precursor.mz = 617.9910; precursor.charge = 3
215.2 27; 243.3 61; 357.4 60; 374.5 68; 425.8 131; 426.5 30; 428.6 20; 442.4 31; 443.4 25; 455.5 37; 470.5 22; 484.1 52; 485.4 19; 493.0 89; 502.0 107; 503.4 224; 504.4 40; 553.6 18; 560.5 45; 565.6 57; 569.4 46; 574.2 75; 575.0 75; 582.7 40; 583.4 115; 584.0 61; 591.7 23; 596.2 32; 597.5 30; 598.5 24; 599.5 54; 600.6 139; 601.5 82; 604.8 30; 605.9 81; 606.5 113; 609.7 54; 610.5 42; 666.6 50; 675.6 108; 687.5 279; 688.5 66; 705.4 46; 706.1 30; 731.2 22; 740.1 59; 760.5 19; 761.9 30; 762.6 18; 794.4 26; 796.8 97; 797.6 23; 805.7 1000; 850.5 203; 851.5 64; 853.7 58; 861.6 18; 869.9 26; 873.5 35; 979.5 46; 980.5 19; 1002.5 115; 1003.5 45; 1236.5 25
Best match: LESIKNSTEYAIENLK (probable, 90%)
Chemical formula: C81H134N20O29
Error: -6.1 ppm
Explained intensity: 64%
Bond coverage: 10 of 15
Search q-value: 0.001
Measured neutral mass: 1850.951 Da
Residues the ladder does not order: K5-T8, A11-I12, N14-L15
Fragment annotation:
m/z 215.2: a2
m/z 374.5: y3
m/z 425.8: y7^2
m/z 493.0: b9-18^2
m/z 502.0: b9^2
m/z 503.4: y4
m/z 504.4: y4+i
m/z 583.4: b10^2
m/z 675.6: b12^2
m/z 687.5: y6
m/z 688.5: y6+i
m/z 705.4: y12^2
m/z 740.1: b13^2
m/z 761.9: y13^2
m/z 796.8: b14^2 or y14-18^2
m/z 805.7: y14^2
m/z 850.5: y7
m/z 851.5: y7+i
m/z 853.7: b15^2
m/z 869.9: y15^2
m/z 873.5: b8
m/z 979.5: y8
m/z 980.5: y8+i
m/z 1002.5: b9
m/z 1003.5: b9+i

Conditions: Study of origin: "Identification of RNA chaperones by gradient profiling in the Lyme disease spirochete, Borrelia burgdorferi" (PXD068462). Taxon: Borreliella burgdorferi. Recorded for this sample: run type: fraction series; strain: B31-5A4; material: cell lysate; medium: BSK-II medium; extract: glycerol gradient 10-40% fraction; fraction: fraction 1. Proteins were digested with trypsin. Fragmentation: CID; instrument: LTQ Orbitrap Velos. The fragment scans are low resolution (about ±0.5 m/z).